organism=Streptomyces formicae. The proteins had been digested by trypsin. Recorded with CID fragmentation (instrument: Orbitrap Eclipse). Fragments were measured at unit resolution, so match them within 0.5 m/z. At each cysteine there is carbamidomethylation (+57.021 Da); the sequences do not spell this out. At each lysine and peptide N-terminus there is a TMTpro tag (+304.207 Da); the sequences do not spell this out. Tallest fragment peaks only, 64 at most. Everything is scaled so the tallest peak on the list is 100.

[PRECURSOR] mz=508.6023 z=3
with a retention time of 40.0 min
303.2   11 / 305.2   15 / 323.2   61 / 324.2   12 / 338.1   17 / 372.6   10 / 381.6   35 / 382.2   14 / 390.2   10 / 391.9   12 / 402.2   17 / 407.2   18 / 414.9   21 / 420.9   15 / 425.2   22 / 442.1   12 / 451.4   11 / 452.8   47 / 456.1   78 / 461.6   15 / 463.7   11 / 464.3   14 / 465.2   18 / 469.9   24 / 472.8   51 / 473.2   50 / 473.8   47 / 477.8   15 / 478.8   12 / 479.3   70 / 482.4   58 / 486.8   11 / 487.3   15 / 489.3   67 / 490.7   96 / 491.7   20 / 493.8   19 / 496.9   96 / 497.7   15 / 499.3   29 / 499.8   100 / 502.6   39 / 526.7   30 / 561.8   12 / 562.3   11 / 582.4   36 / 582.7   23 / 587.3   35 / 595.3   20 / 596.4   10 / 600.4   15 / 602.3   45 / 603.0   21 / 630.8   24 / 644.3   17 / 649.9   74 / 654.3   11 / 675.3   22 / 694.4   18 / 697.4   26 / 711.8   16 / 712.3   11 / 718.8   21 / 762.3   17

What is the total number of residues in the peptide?
The peptide has 11 residues.

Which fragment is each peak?
mz,ion
303.2,y2
402.2,y3
489.3,y4
602.3,y5
425.2,y7(2+)
561.8,b8(2+)
381.6,y6(2+) or b5(2+)
675.3,b4 or b10(2+)
762.3,y6 or b5
502.6,p-H2O(3+)

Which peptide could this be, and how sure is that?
{"QGGQSCISVQR": "99%"}

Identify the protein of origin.
Aldehyde dehydrogenase family protein (KY5_5834, A0A291QGX0), residues 282 to 292 (other genes whose proteins hold it: 1).

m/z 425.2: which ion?
Assignment for m/z 425.2: y7(2+), i.e. the last 7 residues (SCISVQR), charge 2+.

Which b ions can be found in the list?
b8.

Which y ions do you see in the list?
y2, y3, y4, y5 and y7.